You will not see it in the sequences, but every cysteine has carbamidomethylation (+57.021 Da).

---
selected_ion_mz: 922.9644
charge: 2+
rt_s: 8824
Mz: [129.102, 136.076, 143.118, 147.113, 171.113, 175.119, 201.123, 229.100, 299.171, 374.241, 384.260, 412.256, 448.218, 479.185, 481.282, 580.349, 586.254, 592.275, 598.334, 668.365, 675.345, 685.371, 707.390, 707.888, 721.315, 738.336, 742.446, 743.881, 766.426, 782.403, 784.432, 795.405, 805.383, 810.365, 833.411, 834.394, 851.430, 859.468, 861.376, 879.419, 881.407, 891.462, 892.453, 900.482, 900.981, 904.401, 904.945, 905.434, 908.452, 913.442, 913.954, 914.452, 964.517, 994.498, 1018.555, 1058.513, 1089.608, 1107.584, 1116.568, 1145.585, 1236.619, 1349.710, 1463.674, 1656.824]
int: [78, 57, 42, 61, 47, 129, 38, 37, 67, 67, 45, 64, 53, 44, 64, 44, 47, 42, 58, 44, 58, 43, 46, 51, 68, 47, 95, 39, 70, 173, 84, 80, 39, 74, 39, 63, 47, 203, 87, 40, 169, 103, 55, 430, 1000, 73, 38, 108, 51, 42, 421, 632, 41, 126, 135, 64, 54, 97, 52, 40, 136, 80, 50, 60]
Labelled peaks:
y1 175.12
b4-NH3 479.19
b5-NH3 592.28
y12 2+ 675.35
b6-NH3 721.32
b6 738.34
y13 2+ 743.88
y7 810.37
b7-H2O 833.41
b7-NH3 834.39
b7 851.43
y8 881.41
p-H2O 2+ 913.95
p-NH3 2+ 914.45
b8 964.52
y9 994.50
y10 1107.58
y11 1236.62
y12 1349.71
Candidate: QETHLELIASENFASR, 99%
Mods: none
Calculated monoisotopic mass: 1843.9064 Da
Explained intensity: 35%
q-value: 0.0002
Order taken from the database: Q1-T3, S10-S15

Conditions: Sample details: organism: Synechococcus; treatment: uninfected. Protease used: trypsin. Data were collected with HCD fragmentation on Q Exactive.